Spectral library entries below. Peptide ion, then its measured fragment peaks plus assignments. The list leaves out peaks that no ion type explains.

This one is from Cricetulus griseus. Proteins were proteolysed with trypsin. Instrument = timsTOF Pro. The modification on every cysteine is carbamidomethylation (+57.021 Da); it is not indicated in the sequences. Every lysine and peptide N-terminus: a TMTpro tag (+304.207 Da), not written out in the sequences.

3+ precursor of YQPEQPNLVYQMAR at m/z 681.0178
1) 136.077	100 (imm Y)
2) 158.093	22 (y1-NH3)
3) 175.118	17 (y1)
4) 305.216	4 (cleaved tag)
5) 325.189	4 (int PNL)
6) 440.280	7 (a1)
7) 468.277	34 (b1)
8) 505.256	6 (y4)
9) 568.345	5 (a2)
10) 596.336	75 (b2)
11) 668.318	34 (y5)
12) 767.382	22 (y6)
13) 794.441	6 (a4)
14) 822.429	25 (b4)
15) 880.481	8 (y7)
16) 922.495	5 (a5)
17) 950.490	9 (b5)
18) 994.511	9 (y8)
19) 1074.552	4 (y9-NH3)
20) 1091.569	50 (y9)
Probability: 99%

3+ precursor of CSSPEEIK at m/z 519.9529
1) 305.216	32 (cleaved tag)
2) 437.250	12 (a1)
3) 451.321	100 (y1)
4) 465.246	47 (b1)
5) 524.282	15 (a2)
6) 534.264	26 (b2-H2O)
7) 552.274	38 (b2)
8) 564.403	26 (y2)
9) 611.320	36 (a3)
10) 621.297	44 (b3-H2O)
11) 639.306	86 (b3)
12) 675.442	10 (y3-H2O)
13) 693.444	25 (y3)
14) 822.491	4 (y4)
15) 837.412	10 (a5)
16) 865.414	8 (b5)
Probability: 99%